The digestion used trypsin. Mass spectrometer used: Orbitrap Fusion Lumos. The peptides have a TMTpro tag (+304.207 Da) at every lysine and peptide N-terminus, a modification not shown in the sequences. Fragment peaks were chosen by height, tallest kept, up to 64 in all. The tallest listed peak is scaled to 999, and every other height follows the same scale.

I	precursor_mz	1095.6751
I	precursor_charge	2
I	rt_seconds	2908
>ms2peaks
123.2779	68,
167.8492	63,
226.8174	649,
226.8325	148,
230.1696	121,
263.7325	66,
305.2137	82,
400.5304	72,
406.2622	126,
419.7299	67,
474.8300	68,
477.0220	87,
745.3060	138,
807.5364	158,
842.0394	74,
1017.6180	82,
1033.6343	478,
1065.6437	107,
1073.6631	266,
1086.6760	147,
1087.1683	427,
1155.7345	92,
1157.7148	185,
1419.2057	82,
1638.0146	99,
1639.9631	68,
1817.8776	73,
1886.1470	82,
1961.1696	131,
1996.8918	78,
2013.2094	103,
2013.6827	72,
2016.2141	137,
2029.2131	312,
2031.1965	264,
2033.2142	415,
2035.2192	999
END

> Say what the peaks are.
mz,ion
807.5364,y4
1033.6343,y6
1638.0146,y9
406.2622,b1
1157.7148,b5
2016.2141,b10
1086.6760,precursor-H2O++
1087.1683,precursor-NH3++
305.2137,whole tag

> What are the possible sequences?
TFTAKPETVKR (almost certain)

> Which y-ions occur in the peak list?
y4, y6 and y9.

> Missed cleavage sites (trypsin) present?
Missed sites: 1, after K10.

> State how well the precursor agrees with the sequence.
Computed m/z 1095.6750, giving +0.1 ppm error.